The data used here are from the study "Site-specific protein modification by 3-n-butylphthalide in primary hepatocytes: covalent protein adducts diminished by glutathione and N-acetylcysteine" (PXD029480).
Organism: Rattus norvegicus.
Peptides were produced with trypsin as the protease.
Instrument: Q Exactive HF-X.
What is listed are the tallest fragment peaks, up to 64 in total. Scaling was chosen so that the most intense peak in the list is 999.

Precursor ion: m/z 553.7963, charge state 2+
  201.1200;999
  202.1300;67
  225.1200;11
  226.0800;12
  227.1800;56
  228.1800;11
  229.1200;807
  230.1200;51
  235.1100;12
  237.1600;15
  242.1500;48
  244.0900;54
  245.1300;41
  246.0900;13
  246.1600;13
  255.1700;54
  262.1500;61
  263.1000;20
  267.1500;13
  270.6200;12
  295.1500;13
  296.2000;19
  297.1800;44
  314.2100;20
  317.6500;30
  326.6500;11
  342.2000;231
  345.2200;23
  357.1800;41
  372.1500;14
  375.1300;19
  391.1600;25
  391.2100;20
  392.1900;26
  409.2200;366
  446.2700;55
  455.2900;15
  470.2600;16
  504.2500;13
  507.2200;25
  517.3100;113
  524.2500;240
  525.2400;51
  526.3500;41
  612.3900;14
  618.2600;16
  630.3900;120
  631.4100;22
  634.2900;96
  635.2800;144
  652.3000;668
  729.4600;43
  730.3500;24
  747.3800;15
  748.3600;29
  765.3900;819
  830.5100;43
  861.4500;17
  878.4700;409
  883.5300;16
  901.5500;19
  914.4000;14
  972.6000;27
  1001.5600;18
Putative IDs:
1. DLLLQDFSR | 99%
Modified residues: none; Formula: C49H79N13O16; Monoisotopic mass: 1105.5768 Da; Bond coverage: 6 of 8; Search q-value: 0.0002; Measured neutral mass: 1105.578 Da; Order not shown by the fragments: D1-L2, S8-R9
Identified fragments: 201.1200 (a2); 229.1200 (b2); 242.1500 (int(LQ)); 262.1500 (y2); 263.1000 (int(DF)); 314.2100 (a3); 317.6500 (y5-H2O^2); 326.6500 (y5^2); 342.2000 (b3); 391.1600 (int(QDF)); 391.2100 (y3-H2O); 392.1900 (y3-NH3); 409.2200 (y3); 455.2900 (b4); 470.2600 (int(LLQD)); 507.2200 (y4-NH3); 524.2500 (y4); 634.2900 (y5-H2O); 635.2800 (y5-NH3); 652.3000 (y5); 747.3800 (y6-H2O); 748.3600 (y6-NH3); 765.3900 (y6); 861.4500 (y7-NH3); 878.4700 (y7)